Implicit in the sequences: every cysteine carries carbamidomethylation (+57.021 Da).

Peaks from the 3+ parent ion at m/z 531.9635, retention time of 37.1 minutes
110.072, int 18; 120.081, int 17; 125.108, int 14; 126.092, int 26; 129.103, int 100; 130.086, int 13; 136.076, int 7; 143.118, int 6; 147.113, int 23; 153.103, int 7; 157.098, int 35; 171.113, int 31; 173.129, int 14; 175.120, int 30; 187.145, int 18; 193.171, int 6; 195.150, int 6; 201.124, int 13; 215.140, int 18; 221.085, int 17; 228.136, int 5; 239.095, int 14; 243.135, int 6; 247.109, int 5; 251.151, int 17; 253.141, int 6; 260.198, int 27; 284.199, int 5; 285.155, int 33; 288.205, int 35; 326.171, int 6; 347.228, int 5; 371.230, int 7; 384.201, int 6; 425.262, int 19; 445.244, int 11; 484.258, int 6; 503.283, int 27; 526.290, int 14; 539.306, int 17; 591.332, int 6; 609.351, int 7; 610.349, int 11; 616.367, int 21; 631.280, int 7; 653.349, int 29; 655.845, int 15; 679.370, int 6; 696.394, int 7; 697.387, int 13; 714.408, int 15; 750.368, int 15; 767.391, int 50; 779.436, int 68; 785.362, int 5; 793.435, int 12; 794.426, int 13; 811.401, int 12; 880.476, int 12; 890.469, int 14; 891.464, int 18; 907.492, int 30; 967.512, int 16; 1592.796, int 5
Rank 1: [Acetyl]-KLETLSLNNNHLR (99%)
Modifications: acetylation on the N-terminus
Molecular formula: C68H116N22O22
Cleavages seen: 11 of 12
Species: Homo sapiens
Peak assignments:
y1+ 175.120
y2+ 288.205
y3+ 425.262
y4+ 539.306
y5+ 653.349
y6+ 767.391
y6++ 384.201
y7+ 880.476
y8+ 967.512
y8++ 484.258
y10++ 591.332
y11++ 655.845
b1+ 171.113
b2+ 284.199
b6+ 714.408
y6-NH3+ 750.368
b5-NH3+ 610.349
b6-H2O+ 696.394
b6-NH3+ 697.387
a1+ 143.118
p-NH3+++ 526.290
imm. H 110.072

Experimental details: The biological material was derived from Homo sapiens. The protease used was trypsin. The peptide ions were fragmented by HCD.